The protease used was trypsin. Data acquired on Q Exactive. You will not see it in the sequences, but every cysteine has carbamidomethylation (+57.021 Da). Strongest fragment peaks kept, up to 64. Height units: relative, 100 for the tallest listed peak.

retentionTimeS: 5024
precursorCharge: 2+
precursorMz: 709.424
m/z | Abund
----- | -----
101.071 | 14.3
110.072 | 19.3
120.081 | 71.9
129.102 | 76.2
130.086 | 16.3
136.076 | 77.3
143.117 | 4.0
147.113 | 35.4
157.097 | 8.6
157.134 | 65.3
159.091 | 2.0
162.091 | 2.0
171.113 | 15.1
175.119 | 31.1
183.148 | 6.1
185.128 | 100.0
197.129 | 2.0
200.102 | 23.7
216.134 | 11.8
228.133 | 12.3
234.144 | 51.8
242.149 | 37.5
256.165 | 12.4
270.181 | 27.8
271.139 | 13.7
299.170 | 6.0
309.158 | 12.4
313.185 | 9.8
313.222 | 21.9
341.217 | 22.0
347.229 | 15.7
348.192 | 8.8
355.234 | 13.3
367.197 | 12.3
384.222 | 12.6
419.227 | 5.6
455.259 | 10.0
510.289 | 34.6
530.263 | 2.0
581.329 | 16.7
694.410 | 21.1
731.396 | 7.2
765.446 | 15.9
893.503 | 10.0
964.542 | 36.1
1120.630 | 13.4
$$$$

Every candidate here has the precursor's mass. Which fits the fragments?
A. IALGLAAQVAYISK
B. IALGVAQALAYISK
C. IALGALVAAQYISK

B
Totals of matched b and y ions: 8 for A, 12 for B and 7 for C.

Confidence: 0.99
Annotated peaks: y1 at 147.113 | y2 at 234.144 | y3 at 347.229 | y4 at 510.289 | y5 at 581.329 | y6 at 694.410 | y7 at 765.446 | y8 at 893.503 | y9 at 964.542 | y11 at 1120.630 | b2 at 185.128 | b4 at 355.234 | y1-H2O at 129.102 | y1-NH3 at 130.086 | y2-H2O at 216.134 | a2 at 157.134 | internal LG-CO at 143.117 | internal GV at 157.097 | internal LG at 171.113 | internal AQ at 200.102 | internal GVA at 228.133 | internal ALG at 242.149 | internal ALA at 256.165 | internal LGV at 270.181 | internal AQA at 271.139 | internal VAQ at 299.170 | internal QAL at 313.185 | internal ALGV at 341.217 | internal LAY at 348.192 | internal AQAL at 384.222 | internal ALAY at 419.227 | immonium Q at 101.071 | immonium Y at 136.076